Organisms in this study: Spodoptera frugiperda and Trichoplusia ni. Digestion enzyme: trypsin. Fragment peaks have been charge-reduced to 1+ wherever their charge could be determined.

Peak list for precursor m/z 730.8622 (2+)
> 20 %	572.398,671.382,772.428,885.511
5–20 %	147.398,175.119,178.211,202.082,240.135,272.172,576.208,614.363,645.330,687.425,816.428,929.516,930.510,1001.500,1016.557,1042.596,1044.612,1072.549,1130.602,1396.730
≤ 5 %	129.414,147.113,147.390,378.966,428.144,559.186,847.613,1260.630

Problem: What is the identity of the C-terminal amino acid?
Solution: R, that is, arginine.

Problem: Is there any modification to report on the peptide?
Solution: Modifications to report: none.

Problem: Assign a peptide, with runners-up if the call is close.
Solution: SNENMITGPLTQR
ID confidence: near certain, 99%

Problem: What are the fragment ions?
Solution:
175.119  y(1)
202.082  b(2)
428.144  b(4)-NH3
559.186  b(5)-NH3
576.208  b(5)
614.363  y(5)
671.382  y(6)
772.428  y(7)
885.511  y(8)
1016.557  y(9)
1130.602  y(10)